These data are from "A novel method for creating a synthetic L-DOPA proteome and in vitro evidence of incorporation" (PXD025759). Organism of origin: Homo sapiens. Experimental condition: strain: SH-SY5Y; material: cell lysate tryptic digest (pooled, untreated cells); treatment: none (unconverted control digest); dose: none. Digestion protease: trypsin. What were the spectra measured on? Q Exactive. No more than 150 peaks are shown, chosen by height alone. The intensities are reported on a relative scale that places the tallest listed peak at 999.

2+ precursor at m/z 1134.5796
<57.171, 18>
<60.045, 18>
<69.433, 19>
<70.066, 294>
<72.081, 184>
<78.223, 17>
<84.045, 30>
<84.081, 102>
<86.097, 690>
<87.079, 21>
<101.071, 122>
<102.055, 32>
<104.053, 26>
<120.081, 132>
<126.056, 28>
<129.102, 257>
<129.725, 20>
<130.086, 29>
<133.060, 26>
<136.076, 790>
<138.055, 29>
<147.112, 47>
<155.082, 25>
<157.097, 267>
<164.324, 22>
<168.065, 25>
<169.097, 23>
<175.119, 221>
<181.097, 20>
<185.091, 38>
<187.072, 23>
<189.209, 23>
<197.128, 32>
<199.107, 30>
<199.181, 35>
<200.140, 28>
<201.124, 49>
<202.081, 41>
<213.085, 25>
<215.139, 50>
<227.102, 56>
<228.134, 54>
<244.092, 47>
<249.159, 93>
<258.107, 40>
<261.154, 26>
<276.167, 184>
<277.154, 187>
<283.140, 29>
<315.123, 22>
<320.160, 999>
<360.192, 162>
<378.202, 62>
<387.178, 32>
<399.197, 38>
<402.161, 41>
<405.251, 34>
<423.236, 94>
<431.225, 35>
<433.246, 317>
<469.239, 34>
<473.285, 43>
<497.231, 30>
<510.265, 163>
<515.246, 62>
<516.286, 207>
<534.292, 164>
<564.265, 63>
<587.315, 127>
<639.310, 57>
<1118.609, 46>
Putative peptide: [Carbamyl]-IYLTADNLVLNLQDESFTR (prob. 90%)
Modifications: carbamylation on the N-terminus | Formula: C100H158N26O34 | Theoretical neutral mass: 2267.1434 Da | Share of listed intensity explained: 79% | Stretches of unproven order: A5-D14
Matched peaks: b2 at 320.160, immonium Y at 136.076, immonium L/I at 86.097, b3 at 433.246, b1 at 157.097, a1 at 129.102, y1 at 175.119, b4-H2O at 516.286, internal YL at 277.154, immonium V at 72.081, y2 at 276.167, b4 at 534.292, y4 at 510.265, internal YLT-H2O at 360.192, immonium F at 120.081, b5-H2O at 587.315, immonium Q at 101.071, y3 at 423.236, internal YL-CO at 249.159, internal YLT at 378.202, y5 at 639.310, internal NL at 228.134, internal LT at 215.139, internal QD at 244.092, internal TADN at 402.161, a3 at 405.251, internal LT-H2O at 197.128, immonium E at 102.055, immonium E-H2O at 84.045, internal NL-CO at 200.140, internal AD at 187.072, immonium S at 60.045